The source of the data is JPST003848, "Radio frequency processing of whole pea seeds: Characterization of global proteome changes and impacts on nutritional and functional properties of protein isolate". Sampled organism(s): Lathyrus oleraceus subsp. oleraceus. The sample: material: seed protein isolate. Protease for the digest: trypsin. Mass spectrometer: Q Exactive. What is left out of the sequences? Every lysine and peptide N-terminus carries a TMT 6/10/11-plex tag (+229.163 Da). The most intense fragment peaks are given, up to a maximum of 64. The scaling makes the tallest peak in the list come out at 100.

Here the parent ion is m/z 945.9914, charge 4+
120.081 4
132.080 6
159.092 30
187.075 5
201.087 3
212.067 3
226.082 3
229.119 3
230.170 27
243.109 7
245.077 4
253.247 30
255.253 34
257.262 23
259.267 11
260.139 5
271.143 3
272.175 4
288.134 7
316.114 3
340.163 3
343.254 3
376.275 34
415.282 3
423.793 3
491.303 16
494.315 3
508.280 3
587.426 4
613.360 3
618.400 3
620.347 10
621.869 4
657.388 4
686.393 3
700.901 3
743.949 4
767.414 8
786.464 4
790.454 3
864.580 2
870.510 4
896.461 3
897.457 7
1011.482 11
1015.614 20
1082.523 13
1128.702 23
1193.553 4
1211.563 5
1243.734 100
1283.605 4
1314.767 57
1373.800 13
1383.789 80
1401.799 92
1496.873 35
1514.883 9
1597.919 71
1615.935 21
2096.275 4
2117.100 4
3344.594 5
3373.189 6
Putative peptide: KIEDAIDASITWLDNNQLAEADEFEDK
How sure: very strong, 99%
Mods: only the fixed ones
Molecular formula: C158[13C]12H265N36[15N]3O57
Calculated monoisotopic mass: 3779.9350 Da
Mass error: +0.4 ppm
Explained intensity: 79%
Precursor neutral mass: 3779.936 Da
Peak annotations: {"imm F": 120.081, "imm W": 159.092, "int. AE": 201.087, "int. ID": 229.119, "cleaved tag": 230.170, "int. NQ": 243.109, "int. ED": 245.077, "int. TW-CO": 260.139, "int. TW": 288.134, "int. EDA": 316.114, "y1": 376.275, "b3²⁺": 415.282, "y2": 491.303, "b1": 587.426, "b7-H2O²⁺": 613.360, "y3": 620.347, "y4": 767.414, "y5": 896.461, "y6": 1011.482, "b5": 1015.614, "y7": 1082.523, "b6": 1128.702, "y8-H2O": 1193.553, "y8": 1211.563, "b7": 1243.734, "b8": 1314.767, "a9": 1373.800, "b9-H2O": 1383.789, "b9": 1401.799, "b10-H2O": 1496.873, "b10": 1514.883, "b11-H2O": 1597.919, "b11": 1615.935}